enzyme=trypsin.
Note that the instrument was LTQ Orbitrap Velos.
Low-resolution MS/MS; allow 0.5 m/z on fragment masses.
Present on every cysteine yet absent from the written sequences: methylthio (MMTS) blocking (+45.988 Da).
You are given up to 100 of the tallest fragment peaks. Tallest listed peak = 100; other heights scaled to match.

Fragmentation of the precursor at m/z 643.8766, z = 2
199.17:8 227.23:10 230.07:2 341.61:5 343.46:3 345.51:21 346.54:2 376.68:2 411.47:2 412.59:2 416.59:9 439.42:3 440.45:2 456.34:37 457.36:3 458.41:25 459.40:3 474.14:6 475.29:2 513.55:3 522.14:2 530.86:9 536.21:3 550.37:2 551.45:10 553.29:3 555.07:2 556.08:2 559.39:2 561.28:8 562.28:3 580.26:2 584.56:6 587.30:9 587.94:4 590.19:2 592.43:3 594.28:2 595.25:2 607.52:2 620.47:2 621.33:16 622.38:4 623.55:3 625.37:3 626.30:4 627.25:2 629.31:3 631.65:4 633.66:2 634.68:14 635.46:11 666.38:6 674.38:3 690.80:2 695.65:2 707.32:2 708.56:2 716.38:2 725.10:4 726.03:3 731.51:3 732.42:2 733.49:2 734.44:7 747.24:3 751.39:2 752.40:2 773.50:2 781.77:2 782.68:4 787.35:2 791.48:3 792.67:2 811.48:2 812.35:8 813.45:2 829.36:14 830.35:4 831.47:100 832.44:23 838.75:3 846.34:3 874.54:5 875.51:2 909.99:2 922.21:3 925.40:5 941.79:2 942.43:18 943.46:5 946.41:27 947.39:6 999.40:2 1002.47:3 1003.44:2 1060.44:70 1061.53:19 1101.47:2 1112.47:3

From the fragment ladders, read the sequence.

The 2+ precursor at m/z 643.8766 corresponds to a neutral mass of 1285.739 Da.

y series, reading in from the C-terminus, initial value water plus a proton (19.018):
y ion 458.41: +439.39 = unidentified residues
y ion 621.33: +162.92 = Y
y ion 734.44: +113.11 = L/I
y ion 831.47: +97.03 = P
y ion 946.41: +114.94 = D
y ion 1060.44: +114.03 = N
What remains between the final y ion and the whole peptide (MH+)? 226.31 = a gap consistent with E + P, or L/I + L/I

From a start of one proton (1.007), the b ions read from the N-terminal end:
b2 227.23: +226.22 = a gap consistent with E + P, or L/I + L/I
b4 456.34: +229.11 = a gap consistent with D + N, or K/Q + T
b5 553.29: +96.95 = P
b6 666.38: +113.09 = L/I
b7 829.36: +162.98 = Y
b8 942.43: +113.07 = L/I
b10 1112.47: +170.04 = a gap consistent with A + V, or G + L/I
MH+ - H2O - last b ion: 156.27 = R

The steps fix <gap 226.22>NDPLYL<gap 170.04>R, where a mass stands for residues that they leave open. Any L could be I.

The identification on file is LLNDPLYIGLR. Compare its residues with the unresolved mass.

The gap of 226.22 is LL, calculated 226.168.
The gap of 170.04 is GL, calculated 170.106.
The whole peptide comes to 1285.739 Da, against 1285.739 measured.

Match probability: 99%
Explained peaks: 831.47 is y7; 1060.44 is y9; 456.34 is b4; 946.41 is y8; 458.41 is y4; 832.44 is y7 M+1; 1061.53 is y9 M+1; 942.43 is b8; 621.33 is y5; 829.36 is b7; 634.68 is p-H2O(2+); 227.23 is b2; 530.86 is y9(2+); 416.59 is y7(2+); 587.30 is y10(2+); 812.35 is b7-NH3; 199.17 is a2; 734.44 is y6; 666.38 is b6; 947.39 is y8 M+1; 925.40 is b8-NH3; 943.46 is b8 M+1; 830.35 is b7 M+1; 622.38 is y5 M+1; 536.21 is b5-NH3; 459.40 is y4 M+1; 457.36 is b4 M+1; 553.29 is b5; 1112.47 is b10